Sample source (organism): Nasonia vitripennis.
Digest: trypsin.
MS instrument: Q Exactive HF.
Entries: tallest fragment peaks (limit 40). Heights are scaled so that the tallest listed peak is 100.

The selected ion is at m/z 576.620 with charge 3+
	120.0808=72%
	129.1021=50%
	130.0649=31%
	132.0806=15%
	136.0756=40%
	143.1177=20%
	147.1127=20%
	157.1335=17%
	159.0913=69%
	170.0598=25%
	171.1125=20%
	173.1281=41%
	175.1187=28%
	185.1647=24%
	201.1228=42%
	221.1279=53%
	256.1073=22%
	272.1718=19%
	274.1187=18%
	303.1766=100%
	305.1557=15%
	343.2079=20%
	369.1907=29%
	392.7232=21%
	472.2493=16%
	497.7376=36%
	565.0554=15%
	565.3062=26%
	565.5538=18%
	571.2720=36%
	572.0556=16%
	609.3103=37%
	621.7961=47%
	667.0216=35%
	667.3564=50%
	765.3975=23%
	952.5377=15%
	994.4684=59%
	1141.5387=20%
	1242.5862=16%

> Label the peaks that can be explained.
y1 175.1187, y2 272.1718, y3 343.2079, y4 472.2493, y5 609.3103, y5^2 305.1557, y7 765.3975, y10 994.4684, y10^2 497.7376, y11 1141.5387, y11^2 571.2720, y12 1242.5862, y12^2 621.7961, b2 274.1187, b2-18 256.1073, b3-18 369.1907, internal SL-28 173.1281, internal SL 201.1228, imm F 120.0808, imm W 159.0913

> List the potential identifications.
* WSLVTFGGDGVHEAPR, 99%